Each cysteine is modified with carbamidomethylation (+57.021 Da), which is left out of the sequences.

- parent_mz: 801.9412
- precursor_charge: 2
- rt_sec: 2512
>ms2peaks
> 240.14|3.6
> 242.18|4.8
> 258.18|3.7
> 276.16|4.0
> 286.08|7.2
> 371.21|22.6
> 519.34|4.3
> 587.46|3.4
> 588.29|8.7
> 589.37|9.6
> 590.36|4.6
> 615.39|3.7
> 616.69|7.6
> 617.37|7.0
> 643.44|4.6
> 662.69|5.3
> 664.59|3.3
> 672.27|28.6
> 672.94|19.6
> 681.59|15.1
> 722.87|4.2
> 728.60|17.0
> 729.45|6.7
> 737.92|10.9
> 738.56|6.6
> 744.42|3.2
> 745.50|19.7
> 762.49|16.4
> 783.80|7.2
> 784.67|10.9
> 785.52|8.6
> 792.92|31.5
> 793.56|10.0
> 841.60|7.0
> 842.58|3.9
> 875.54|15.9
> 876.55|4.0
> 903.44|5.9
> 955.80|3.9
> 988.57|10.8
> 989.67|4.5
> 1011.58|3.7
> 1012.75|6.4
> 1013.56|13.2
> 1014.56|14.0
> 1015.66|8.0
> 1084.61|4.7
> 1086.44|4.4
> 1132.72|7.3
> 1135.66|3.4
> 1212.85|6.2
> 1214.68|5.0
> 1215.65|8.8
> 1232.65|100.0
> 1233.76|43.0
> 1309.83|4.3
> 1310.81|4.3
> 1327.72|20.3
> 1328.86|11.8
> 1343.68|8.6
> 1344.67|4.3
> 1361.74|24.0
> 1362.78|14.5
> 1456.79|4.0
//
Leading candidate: IKEPFIINEKDEK (prob. 99%)
Molecular formula: C73H119N17O23
Monoisotopic mass: 1601.8665 Da
Intensity explained: 66%
Source protein: DUF5067 domain-containing protein (NWMN_0753, A0A0H3K6U8)
Location: 73-85
Species: Staphylococcus aureus
Interpreted peaks:
* 276.16 = y2 +EK
* 519.34 = y4 +KD
* 762.49 = y6 +NE
* 875.54 = y7 +I
* 988.57 = y8 +I
* 1135.66 = y9 +F
* 1232.65 = y10 +P
* 1361.74 = y11 +E
* 681.59 = y11(2+)
* 745.50 = y12(2+) +K
* 242.18 = b2 +IK
* 371.21 = b3 +E
* 615.39 = b5 +PF
* 728.60 = b6 +I
* 841.60 = b7 +I
* 1084.61 = b9 +NE
* 1212.85 = b10 +K
* 1327.72 = b11 +D
* 1456.79 = b12 +E
* 258.18 = y2-H2O
* 744.42 = y6-H2O
* 1214.68 = y10-H2O
* 1215.65 = y10-NH3
* 1343.68 = y11-H2O
* 1309.83 = b11-H2O
* 1310.81 = b11-NH3
* 587.46 = a5
* 792.92 = precursor-H2O(2+)
* 729.45 = b6 M+1
* 842.58 = b7 M+1
* 876.55 = y7 M+1
* 989.67 = y8 M+1
* 1233.76 = y10 M+1
* 1328.86 = b11 M+1
* 1362.78 = y11 M+1

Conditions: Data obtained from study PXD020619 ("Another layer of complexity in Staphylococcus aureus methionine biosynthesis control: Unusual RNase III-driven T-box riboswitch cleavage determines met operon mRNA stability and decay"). The sample was obtained from Staphylococcus aureus subsp. aureus str. Newman. The proteins were cleaved with trypsin. Fragmentation by CID. Low-resolution MS/MS; allow 0.5 m/z on fragment masses.